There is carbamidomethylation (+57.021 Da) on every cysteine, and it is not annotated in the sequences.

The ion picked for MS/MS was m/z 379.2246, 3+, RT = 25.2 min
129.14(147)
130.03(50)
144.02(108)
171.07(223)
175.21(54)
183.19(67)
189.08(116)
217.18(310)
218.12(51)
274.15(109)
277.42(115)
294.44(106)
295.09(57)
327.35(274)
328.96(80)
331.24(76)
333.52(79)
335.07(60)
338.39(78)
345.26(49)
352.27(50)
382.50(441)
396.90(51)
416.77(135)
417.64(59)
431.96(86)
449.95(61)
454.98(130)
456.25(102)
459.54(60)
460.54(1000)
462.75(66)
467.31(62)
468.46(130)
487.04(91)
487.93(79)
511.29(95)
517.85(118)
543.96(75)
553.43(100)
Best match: TDGVPIHLKR - secure
Modified residues: none; Monoisotopic mass: 1134.6509 Da; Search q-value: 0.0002; Precursor neutral mass: 1134.652 Da; Residues the ladder does not order: P5-I6, H7-K9
Explained peaks: y(1) (175.21); a(2) (189.08); b(2) (217.18); b(3) (274.15); y(4)++ (277.42); y(6)++ (382.50); y(7)++ (431.96); y(8)++ (460.54); y(9)++ (517.85); y(4) (553.43)

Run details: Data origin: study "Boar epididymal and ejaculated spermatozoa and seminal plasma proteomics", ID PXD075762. Species: Sus scrofa domesticus. Recorded for this sample: strain: Pietrain; material: epididymal spermatozoa; health: mature fertile; fraction: gel band 19; extract: SDS extraction, SDS-PAGE in-gel tryptic digest. Cleavage enzyme: trypsin. MS instrument: LTQ Orbitrap Velos | fragmentation: CID. Expect fragment mass errors of up to 0.5 m/z.